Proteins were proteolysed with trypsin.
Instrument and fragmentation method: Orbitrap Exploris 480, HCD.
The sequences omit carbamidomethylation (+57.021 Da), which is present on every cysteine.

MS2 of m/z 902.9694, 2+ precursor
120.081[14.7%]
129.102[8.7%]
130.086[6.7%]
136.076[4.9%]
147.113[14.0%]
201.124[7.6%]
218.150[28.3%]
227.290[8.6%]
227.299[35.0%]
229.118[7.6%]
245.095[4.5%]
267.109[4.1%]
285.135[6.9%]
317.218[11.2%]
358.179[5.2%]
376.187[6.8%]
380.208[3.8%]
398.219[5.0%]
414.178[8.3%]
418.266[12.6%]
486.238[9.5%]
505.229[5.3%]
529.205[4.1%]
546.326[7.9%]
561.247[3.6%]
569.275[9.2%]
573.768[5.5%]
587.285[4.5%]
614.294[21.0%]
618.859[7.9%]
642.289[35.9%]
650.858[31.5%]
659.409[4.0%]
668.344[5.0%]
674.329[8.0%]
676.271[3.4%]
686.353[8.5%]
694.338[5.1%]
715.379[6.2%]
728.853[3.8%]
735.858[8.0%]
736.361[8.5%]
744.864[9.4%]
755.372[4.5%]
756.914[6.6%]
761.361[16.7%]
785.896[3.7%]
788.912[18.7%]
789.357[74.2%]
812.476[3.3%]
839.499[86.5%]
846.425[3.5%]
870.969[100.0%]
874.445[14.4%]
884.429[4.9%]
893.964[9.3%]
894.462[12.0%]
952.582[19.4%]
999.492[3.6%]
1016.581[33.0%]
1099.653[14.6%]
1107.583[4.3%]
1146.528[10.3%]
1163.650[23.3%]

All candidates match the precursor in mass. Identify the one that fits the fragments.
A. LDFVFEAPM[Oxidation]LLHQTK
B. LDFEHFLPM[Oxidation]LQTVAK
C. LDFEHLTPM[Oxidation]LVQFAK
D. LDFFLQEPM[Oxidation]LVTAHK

Result: B, LDFEHFLPM[Oxidation]LQTVAK. Compare the matched b and y ions: 6 for A, 22 for B, 12 for C and 6 for D.

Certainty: firm
Identified fragments: 120.081 imm. F, 129.102 y1-H2O, 130.086 y1-NH3, 147.113 y1, 201.124 a2, 218.150 y2, 229.118 b2, 245.095 int. PM[Oxidation], 267.109 int. EH, 285.135 int. HF, 317.218 y3, 358.179 b3-H2O, 376.187 b3, 398.219 int. HFL, 414.178 int. FEH, 418.266 y4, 486.238 int. PM[Oxidation]LQ, 505.229 b4, 529.205 int. DFEH, 546.326 y5, 561.247 int. FEHF, 573.768 b9++, 587.285 int. PM[Oxidation]LQT, 614.294 a5, 618.859 y11-CH4SO++, 642.289 b5, 650.858 y11++, 659.409 y6, 686.353 int. PM[Oxidation]LQTV, 694.338 b11++, 715.379 y12++, 735.858 b12-H2O++, 736.361 b12-H2O++ isotope, 744.864 b12++, 756.914 y13-CH4SO++, 761.361 a6, 788.912 y13++, 789.357 b6, 839.499 y8-CH4SO, 846.425 y14++, 870.969 prec-CH4SO++, 884.429 b7-H2O, 893.964 prec-H2O++, 894.462 prec-NH3++, 952.582 y9-CH4SO, 999.492 b8, 1016.581 y9, 1099.653 y10-CH4SO, 1146.528 b9, 1163.650 y10